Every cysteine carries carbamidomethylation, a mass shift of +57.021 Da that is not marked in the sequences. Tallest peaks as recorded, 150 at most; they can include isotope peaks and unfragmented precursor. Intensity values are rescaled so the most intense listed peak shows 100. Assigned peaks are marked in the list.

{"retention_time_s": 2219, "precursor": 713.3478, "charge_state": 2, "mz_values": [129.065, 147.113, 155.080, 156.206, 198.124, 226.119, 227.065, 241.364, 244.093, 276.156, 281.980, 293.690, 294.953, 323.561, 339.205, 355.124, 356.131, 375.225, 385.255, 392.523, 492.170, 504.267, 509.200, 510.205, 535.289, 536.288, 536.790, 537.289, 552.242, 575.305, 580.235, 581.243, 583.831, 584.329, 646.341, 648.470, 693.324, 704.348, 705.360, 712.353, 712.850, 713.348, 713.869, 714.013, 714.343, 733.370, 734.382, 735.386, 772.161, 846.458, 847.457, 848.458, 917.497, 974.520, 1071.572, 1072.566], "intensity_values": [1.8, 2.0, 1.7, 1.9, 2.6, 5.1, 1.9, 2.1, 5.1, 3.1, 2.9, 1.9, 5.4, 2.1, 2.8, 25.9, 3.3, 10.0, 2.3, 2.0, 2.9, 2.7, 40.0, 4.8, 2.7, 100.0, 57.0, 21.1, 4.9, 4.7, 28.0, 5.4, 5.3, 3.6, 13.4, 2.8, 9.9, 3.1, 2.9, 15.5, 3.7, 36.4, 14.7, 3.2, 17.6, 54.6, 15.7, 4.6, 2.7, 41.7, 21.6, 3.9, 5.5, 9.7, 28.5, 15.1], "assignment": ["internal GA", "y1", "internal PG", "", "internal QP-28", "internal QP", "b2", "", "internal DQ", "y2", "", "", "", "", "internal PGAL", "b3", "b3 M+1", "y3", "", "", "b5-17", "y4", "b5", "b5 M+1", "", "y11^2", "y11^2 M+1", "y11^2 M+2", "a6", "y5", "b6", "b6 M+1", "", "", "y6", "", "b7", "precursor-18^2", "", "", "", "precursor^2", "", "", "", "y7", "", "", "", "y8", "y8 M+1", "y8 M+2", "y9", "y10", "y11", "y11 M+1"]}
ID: [Gln->pyro-Glu]-QDQPGALSAAEVEK (99%)
Molecular formula: C60H96N16O24 | Matched intensity: 83% | Backbone bonds with an ion: 12 of 13 | Species: Homo sapiens

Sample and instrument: Derived from Homo sapiens. Proteins were digested with trypsin. Fragment ions were generated by HCD.